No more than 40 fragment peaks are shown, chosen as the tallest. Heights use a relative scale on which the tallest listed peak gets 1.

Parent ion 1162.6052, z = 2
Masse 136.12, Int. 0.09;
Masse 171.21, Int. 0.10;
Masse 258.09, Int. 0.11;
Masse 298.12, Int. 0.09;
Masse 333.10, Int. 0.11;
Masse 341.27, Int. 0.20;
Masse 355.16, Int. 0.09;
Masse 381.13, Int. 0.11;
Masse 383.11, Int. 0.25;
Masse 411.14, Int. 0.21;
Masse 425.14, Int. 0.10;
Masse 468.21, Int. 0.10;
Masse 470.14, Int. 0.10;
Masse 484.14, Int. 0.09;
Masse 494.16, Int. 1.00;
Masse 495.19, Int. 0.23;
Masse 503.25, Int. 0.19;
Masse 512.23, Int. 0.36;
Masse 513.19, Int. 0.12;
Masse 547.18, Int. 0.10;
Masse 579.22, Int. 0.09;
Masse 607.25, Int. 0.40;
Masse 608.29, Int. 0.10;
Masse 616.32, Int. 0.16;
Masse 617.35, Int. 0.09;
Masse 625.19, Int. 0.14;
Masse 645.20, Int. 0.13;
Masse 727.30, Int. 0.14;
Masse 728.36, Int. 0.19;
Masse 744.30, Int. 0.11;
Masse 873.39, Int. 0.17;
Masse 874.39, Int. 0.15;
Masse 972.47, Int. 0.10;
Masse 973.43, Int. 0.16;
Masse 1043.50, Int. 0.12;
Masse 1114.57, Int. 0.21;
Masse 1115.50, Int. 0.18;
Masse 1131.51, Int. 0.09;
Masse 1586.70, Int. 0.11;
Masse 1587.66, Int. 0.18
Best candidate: [Gln->pyro-Glu]-QDAITIIGGGDSVAAVEQLGLGEK 0.99
Chemical formula: C100H166N26O37
Calculated monoisotopic mass: 2323.1907 Da
Precursor error: +2.2 ppm
Intensity explained: 65%
Backbone bonds with an ion: 13 of 23
Protein: Phosphoglycerate kinase (pgk, Q10Z46)
Location: 346-369
Protein's organism: Trichodesmium erythraeum
Observed mass: 2323.196 Da
Fragment annotation:
Masse 136.12, Int. 0.09 [unassigned];
Masse 171.21, Int. 0.10 [unassigned];
Masse 258.09, Int. 0.11 [y2-H2O];
Masse 298.12, Int. 0.09 [b3];
Masse 333.10, Int. 0.11 [y3];
Masse 341.27, Int. 0.20 [unassigned];
Masse 355.16, Int. 0.09 [unassigned];
Masse 381.13, Int. 0.11 [unassigned];
Masse 383.11, Int. 0.25 [a4];
Masse 411.14, Int. 0.21 [b4];
Masse 425.14, Int. 0.10 [unassigned];
Masse 468.21, Int. 0.10 [unassigned];
Masse 470.14, Int. 0.10 [unassigned];
Masse 484.14, Int. 0.09 [a5];
Masse 494.16, Int. 1.00 [b5-H2O];
Masse 495.19, Int. 0.23 [unassigned];
Masse 503.25, Int. 0.19 [y5];
Masse 512.23, Int. 0.36 [b5];
Masse 513.19, Int. 0.12 [b5 iso1];
Masse 547.18, Int. 0.10 [unassigned];
Masse 579.22, Int. 0.09 [unassigned];
Masse 607.25, Int. 0.40 [b6-H2O or y12²⁺];
Masse 608.29, Int. 0.10 [unassigned];
Masse 616.32, Int. 0.16 [y6];
Masse 617.35, Int. 0.09 [unassigned];
Masse 625.19, Int. 0.14 [b6];
Masse 645.20, Int. 0.13 [unassigned];
Masse 727.30, Int. 0.14 [y7-NH3];
Masse 728.36, Int. 0.19 [unassigned];
Masse 744.30, Int. 0.11 [y7];
Masse 873.39, Int. 0.17 [y8];
Masse 874.39, Int. 0.15 [unassigned];
Masse 972.47, Int. 0.10 [y9];
Masse 973.43, Int. 0.16 [unassigned];
Masse 1043.50, Int. 0.12 [y10];
Masse 1114.57, Int. 0.21 [y11];
Masse 1115.50, Int. 0.18 [y11 iso1];
Masse 1131.51, Int. 0.09 [unassigned];
Masse 1586.70, Int. 0.11 [y17];
Masse 1587.66, Int. 0.18 [unassigned]

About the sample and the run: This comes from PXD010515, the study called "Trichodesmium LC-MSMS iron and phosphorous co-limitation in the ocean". Taxon: Trichodesmium erythraeum IMS101. Conditions of this sample: strain: IMS101. Proteolysis was carried out with trypsin. Acquisition instrument: Orbitrap Fusion. Fragment tolerance: 0.5 m/z.